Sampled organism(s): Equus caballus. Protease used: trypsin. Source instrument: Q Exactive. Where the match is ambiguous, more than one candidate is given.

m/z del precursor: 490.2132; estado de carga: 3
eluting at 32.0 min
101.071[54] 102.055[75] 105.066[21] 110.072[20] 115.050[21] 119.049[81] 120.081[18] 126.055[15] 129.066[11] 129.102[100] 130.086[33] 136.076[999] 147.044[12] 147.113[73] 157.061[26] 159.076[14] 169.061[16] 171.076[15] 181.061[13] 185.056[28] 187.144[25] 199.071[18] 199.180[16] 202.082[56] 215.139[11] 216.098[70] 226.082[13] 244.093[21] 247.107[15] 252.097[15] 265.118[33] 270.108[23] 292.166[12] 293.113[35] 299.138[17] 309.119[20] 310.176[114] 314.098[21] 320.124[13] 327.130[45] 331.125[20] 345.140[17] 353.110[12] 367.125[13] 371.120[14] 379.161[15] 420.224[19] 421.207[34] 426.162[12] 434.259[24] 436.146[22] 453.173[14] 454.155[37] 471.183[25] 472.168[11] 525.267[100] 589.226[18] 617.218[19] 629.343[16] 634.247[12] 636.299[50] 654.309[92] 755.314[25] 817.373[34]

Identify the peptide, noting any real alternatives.
- SNEGTYYESQYK	99%

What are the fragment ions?
m/z 101.071: immonium Q
m/z 102.055: immonium E
m/z 129.102: y1-H2O
m/z 130.086: y1-NH3
m/z 136.076: immonium Y
m/z 147.113: y1
m/z 159.076: internal-GT
m/z 185.056: b2-NH3
m/z 202.082: b2
m/z 216.098: internal-SQ
m/z 226.082: internal-NE-H2O
m/z 244.093: internal-NE
m/z 247.107: internal-TY-H2O
m/z 265.118: internal-TY
m/z 292.166: y2-H2O
m/z 293.113: internal-YE
m/z 310.176: y2
m/z 314.098: b3-NH3
m/z 327.130: internal-ESQ-H2O
m/z 331.125: b3
m/z 345.140: internal-ESQ
m/z 371.120: b4-NH3
m/z 379.161: internal-SQY
m/z 420.224: y3-H2O
m/z 421.207: y3-NH3
m/z 471.183: b5-H2O
m/z 472.168: b5-NH3
m/z 525.267: y4
m/z 634.247: b6-H2O
m/z 636.299: y5-H2O
m/z 654.309: y5
m/z 817.373: y6

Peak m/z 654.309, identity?
Assignment for m/z 654.309: y5, i.e. the last 5 residues (ESQYK), charge 1+.

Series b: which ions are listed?
b2 and b3.

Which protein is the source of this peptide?
Ceruloplasmin (CP, F6PQ46), residues 484 to 495.

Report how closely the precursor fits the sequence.
A theoretical m/z of 490.2124 puts the error at +1.6 ppm.